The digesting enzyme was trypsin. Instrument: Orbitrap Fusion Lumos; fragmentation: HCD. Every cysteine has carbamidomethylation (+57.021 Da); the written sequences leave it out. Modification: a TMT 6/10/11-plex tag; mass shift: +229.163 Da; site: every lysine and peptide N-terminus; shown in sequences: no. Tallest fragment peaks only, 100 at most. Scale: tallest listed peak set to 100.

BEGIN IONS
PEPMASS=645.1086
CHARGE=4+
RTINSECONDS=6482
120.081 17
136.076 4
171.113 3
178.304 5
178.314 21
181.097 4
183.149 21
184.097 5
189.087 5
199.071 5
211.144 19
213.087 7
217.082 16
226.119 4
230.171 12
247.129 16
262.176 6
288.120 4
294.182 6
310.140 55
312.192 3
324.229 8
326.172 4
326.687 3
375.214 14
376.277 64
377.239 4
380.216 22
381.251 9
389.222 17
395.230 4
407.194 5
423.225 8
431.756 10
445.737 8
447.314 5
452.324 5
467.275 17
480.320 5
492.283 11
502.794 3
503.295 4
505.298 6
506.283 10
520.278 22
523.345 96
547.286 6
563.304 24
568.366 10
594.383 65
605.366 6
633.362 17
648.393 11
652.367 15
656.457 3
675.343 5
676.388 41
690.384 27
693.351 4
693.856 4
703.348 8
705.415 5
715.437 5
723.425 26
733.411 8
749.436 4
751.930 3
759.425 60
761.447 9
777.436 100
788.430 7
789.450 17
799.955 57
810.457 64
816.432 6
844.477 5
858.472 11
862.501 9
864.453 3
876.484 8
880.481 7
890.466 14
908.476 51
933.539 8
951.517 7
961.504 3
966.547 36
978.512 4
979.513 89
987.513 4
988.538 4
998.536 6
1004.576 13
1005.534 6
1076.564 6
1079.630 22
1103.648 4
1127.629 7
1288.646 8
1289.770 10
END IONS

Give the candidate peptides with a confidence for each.
1. FEGITMAPPDPILGVSEAFK (99%)

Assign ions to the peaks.
777.436 b5, 523.345 y2, 979.513 b7, 594.383 y3, 810.457 y5, 376.277 y1, 759.425 b5-H2O, 799.955 y13++, 310.140 internal PPD, 908.476 b6, 676.388 b4, 966.547 y7, 723.425 y4, 563.304 b3, 520.278 internal PPDPI, 1079.630 y8, 183.149 internal PI-CO, 211.144 internal PI, 120.081 immonium F, 633.362 internal PPDPIL, 217.082 internal SE, 890.466 b6-H2O, 230.171 tag ion, 648.393 a4, 506.283 b2, 1289.770 y10, 381.251 internal PILG, 1288.646 b10, 324.229 internal PIL, 423.225 internal PDPI, 213.087 internal PD, 951.517 y16++, 880.481 a6, 262.176 y2++, 1076.564 b8, 189.087 internal SE-CO, 480.320 internal PILGV, 705.415 y4-H2O, 199.071 internal SE-H2O, 407.194 internal PPDP, 288.120 internal SEA, 749.436 a5, 326.172 internal DPI, 377.239 b1, 171.113 internal GI, 961.504 b7-H2O

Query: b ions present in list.
b1, b2, b3, b4, b5, b6, b7, b8 and b10.

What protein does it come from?
Aspartate aminotransferase, chloroplastic (ASP5, P46248), residues 53 to 72; it is shared, with other genes numbering 3.